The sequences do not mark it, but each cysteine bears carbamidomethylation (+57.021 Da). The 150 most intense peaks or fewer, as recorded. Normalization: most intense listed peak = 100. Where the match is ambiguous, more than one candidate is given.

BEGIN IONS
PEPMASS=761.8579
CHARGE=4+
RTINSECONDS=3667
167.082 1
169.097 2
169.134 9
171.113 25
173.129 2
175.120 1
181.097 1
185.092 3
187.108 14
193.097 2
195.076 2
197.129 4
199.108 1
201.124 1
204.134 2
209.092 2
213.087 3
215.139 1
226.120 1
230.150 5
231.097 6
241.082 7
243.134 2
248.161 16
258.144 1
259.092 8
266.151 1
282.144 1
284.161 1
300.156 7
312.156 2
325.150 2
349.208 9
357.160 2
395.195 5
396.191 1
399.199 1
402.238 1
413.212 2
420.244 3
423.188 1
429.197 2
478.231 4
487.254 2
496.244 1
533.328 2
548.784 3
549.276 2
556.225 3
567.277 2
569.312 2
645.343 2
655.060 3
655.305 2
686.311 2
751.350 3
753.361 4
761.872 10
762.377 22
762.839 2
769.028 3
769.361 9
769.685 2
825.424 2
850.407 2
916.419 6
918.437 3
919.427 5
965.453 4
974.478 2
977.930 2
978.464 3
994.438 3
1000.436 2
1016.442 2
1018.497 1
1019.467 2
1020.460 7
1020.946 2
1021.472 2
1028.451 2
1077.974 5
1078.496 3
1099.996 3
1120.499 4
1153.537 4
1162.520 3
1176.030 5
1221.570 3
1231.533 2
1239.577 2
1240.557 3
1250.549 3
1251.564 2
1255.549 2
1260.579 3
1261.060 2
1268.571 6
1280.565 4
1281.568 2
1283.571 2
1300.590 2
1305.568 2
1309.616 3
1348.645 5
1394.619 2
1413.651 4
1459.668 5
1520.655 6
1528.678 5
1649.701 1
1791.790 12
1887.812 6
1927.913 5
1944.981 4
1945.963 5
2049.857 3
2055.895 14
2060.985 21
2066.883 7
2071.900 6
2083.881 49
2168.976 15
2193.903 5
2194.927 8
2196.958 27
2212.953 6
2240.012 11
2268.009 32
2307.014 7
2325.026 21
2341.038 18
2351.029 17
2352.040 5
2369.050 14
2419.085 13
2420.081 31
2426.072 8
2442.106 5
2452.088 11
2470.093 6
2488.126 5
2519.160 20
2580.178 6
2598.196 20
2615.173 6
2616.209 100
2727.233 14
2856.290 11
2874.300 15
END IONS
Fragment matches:
b2+	171.113
y2-H2O+	230.150
y2+	248.161
b3-H2O+	282.144
b3+	300.156
int PVD	312.156
y3+	349.208
y4-H2O+	402.238
y4+	420.244
b4+	429.197
y5+	533.328
y9++	548.784
int PVDED	556.225
y6-NH3+	645.343
y19+++	769.028
b11+	1255.549
y11+	1348.645
y12-H2O+	1459.668
y16+	1945.963
y17+	2060.985
y20+	2420.081
y21+	2519.160
y22-H2O+	2598.196
y22+	2616.209
y23-H2O+	2727.233
y24-H2O+	2856.290
y24+	2874.300
Suggested sequence: GLEEPVDEDDRIAQEHDRDYELATTK
How sure: 0.99
Modifications: none
Calculated mass: 3043.4007 Da
Error: +0.6 ppm
Intensity explained: 34%
Bonds covered: 15 of 25
Source protein: Phospholipase A2-like domain-containing protein (g.30743, A0A1B6FSI9)
Position in protein: 98-123
Residues whose order the peaks leave open: G1-L2, E8-D9, I12-E15, H16-D17, R18-E21, T25-K26

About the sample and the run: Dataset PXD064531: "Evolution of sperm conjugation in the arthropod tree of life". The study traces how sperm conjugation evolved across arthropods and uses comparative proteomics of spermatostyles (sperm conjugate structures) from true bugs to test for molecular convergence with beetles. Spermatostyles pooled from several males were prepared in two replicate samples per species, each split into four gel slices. Recorded for this sample: organism: Cuerna striata; material: spermatostyles (pooled from several males); extract: SDS-PAGE gel slice, in-gel tryptic digest; fraction: gel slice 2. The digestion used trypsin. What were the spectra measured on? Orbitrap Fusion Lumos.